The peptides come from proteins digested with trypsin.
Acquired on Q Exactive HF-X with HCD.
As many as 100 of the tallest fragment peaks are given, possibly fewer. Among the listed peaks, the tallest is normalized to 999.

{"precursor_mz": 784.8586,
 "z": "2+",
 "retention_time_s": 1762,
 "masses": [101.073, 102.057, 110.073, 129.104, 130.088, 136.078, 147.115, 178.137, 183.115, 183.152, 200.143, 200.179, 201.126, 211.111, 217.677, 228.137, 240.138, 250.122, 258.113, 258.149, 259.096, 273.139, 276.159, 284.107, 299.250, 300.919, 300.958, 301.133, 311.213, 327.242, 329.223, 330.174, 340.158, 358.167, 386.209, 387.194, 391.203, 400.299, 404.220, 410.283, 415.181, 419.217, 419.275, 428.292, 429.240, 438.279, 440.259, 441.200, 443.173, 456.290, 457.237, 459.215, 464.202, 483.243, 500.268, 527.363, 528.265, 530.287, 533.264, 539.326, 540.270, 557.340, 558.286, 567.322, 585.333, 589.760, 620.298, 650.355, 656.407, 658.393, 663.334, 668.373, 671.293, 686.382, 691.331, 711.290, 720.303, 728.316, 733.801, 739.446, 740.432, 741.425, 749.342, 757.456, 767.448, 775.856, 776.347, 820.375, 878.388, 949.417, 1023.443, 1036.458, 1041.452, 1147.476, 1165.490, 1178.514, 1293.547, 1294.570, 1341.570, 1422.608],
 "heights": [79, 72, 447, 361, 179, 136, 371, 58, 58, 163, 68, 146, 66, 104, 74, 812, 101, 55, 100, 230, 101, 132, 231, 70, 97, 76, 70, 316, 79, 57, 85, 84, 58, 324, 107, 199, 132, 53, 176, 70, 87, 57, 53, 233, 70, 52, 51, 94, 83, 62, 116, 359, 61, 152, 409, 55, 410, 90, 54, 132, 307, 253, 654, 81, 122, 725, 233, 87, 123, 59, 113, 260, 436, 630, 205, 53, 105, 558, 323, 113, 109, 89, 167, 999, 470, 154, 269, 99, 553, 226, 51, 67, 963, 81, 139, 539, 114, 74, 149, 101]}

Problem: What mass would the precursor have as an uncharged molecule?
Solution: Neutral mass: 1567.703 Da; formula: (m/z − 1.00728) × 2.

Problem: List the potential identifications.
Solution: INYHYEESEQEK
Certainty: confident
Lower-ranked matches: none in contention

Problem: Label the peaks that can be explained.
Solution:
- y1, 147.115
- y2, 276.159
- y3, 404.220
- y4, 533.264
- y5, 620.298
- y6, 749.342
- y7, 878.388
- y8, 1041.452
- y9, 1178.514
- y9++, 589.760
- y10, 1341.570
- y10++, 671.293
- y11++, 728.316
- b2, 228.137
- b3, 391.203
- b4, 528.265
- b5, 691.331
- b6, 820.375
- b7, 949.417
- b8, 1036.458
- b9, 1165.490
- b10, 1293.547
- b11, 1422.608
- y1-H2O, 129.104
- y1-NH3, 130.088
- y2-H2O, 258.149
- y3-H2O, 386.209
- y3-NH3, 387.194
- y8-H2O, 1023.443
- b2-NH3, 211.111
- b9-H2O, 1147.476
- a2, 200.143
- a4, 500.268
- a5, 663.334
- prec-H2O++, 775.856
- prec-NH3++, 776.347
- internal EQ, 258.113
- internal EE, 259.096
- internal YH-CO, 273.139
- internal YH, 301.133
- internal NYH, 415.181
- internal YHY, 464.202
- Q immonium, 101.073
- E immonium, 102.057
- H immonium, 110.073
- Y immonium, 136.078

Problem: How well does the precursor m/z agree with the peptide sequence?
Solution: With a calculated m/z of 784.8468, the error comes to +15.0 ppm.

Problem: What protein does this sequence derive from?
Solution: Uncharacterized protein (BTBSAS_40134, A0A2X0Q7Q7, Brochothrix thermosphacta), residues 27 to 38 (not unique: other genes encoding it, 1).

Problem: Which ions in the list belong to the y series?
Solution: y1, y2, y3, y4, y5, y6, y7, y8, y9, y10 and y11.